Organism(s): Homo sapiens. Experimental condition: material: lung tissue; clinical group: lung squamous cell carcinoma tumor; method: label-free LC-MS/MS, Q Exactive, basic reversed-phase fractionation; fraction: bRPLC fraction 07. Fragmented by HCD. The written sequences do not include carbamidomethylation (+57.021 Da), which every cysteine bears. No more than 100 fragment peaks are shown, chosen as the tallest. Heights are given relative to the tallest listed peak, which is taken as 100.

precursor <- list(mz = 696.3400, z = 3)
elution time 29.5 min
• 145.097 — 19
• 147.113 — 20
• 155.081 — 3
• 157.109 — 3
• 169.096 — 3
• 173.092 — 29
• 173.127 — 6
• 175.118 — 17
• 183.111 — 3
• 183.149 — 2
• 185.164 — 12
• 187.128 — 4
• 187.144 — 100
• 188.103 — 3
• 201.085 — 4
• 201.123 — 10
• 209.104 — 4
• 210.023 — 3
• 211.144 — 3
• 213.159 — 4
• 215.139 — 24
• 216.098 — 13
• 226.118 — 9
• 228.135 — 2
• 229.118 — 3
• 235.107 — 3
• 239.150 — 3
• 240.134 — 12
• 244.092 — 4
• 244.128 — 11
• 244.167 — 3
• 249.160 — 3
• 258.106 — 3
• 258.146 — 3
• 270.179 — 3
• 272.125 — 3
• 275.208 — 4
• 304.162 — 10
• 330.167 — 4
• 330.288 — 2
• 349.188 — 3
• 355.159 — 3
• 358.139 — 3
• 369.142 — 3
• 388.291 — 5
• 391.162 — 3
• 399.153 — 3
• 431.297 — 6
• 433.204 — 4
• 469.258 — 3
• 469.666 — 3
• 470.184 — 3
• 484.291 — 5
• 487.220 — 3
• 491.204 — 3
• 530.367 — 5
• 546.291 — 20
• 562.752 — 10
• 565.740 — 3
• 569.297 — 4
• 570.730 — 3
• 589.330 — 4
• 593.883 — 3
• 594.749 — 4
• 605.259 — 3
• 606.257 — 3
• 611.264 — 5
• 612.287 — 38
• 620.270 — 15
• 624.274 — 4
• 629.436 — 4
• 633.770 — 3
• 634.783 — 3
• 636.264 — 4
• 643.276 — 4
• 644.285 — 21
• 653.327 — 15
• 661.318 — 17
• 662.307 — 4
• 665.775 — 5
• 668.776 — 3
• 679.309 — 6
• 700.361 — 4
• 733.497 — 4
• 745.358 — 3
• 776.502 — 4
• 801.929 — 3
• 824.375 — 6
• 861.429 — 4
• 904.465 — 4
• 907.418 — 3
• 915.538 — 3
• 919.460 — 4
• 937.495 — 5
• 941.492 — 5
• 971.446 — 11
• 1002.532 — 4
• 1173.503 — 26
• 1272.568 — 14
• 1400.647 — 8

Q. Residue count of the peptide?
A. The peptide is 17 residues long.

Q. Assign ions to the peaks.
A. a2 (187.144), y9 (1173.503), b2 (215.139), y5-NH3 (644.285), y4 (546.291), y1 (175.118), y5 (661.318), y10 (1272.568), y7 (971.446), y2 (304.162), y11 (1400.647), y6 (824.375), y3 (433.204), y1-H2O (157.109)

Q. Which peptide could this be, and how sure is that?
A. TINTEQKVSDFYDIEER (0.90)

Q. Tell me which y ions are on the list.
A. y1, y2, y3, y4, y5, y6, y7, y9, y10 and y11.

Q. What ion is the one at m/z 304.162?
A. That's y2 at m/z 304.162, in other words the last 2 residues (ER), charge 1+.

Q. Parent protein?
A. Myosin light chain kinase, smooth muscle (MYLK, Q15746), residues 1453 to 1469.

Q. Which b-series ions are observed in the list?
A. b2.